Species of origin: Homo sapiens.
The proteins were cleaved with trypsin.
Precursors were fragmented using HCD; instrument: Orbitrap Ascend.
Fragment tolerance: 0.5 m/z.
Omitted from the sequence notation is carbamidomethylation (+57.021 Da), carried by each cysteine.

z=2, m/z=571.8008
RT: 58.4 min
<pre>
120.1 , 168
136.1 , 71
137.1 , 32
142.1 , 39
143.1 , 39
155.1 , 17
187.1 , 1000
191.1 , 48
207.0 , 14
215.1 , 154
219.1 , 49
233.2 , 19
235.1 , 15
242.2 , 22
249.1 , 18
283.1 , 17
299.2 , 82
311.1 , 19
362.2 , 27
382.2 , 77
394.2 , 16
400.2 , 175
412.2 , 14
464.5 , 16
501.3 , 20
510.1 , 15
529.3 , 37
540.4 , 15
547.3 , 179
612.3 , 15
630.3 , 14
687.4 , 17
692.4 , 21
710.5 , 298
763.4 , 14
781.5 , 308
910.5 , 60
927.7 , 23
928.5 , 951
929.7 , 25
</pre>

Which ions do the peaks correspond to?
{"a2": 187.1, "y8": 928.5, "y7": 781.5, "y6": 710.5, "y5": 547.3, "y4": 400.2, "imm. F": 120.1, "b2": 215.1, "y3": 299.2, "imm. Y": 136.1, "y8-H2O": 910.5, "y5-H2O": 529.3, "b3": 362.2, "y2": 242.2, "y6-H2O": 692.4, "y1": 155.1}

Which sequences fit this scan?
1) TIFAYFTGSK[+8.0142] (very high, 99%)